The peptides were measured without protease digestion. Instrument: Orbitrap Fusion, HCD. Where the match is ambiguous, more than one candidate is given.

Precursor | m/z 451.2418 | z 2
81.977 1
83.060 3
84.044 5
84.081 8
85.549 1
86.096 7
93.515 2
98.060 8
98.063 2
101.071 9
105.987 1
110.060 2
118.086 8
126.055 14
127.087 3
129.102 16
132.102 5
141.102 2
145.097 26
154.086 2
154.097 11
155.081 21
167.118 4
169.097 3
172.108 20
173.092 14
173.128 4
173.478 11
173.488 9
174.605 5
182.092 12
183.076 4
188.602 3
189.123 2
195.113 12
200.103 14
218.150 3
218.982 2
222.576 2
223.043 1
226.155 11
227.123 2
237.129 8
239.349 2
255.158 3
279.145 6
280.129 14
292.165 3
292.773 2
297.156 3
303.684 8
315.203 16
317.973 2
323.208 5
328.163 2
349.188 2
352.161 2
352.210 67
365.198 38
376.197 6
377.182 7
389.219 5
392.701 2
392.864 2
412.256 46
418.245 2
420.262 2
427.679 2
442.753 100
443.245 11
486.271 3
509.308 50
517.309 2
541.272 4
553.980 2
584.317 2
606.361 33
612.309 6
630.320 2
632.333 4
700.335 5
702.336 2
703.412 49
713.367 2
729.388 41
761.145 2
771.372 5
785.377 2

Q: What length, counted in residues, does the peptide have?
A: Number of residues: 9.

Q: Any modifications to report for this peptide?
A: No, nothing to report.

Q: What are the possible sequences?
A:
1. TAPDRATAV (firm, 99%)

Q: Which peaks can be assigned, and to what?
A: 729.39 y7 | 365.20 y7^2+ | 145.10 a2 | 155.08 b2-H2O | 173.09 b2 | 118.09 y1 | 612.31 b6 | 541.27 b5 | 632.33 y6 | 517.31 y5 | 584.32 a6 | 189.12 y2 | 392.70 b8^2+

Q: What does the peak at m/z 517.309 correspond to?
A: At m/z 517.309 the ion is y5, which denotes the last 5 residues (RATAV), charge 1+.

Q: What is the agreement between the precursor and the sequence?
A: Error +2.8 ppm vs. calculated m/z 451.2405.

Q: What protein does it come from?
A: Tribbles homolog 3 (TRIB3, Q96RU7), residues 54 to 62.

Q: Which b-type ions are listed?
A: b2, b5, b6 and b8.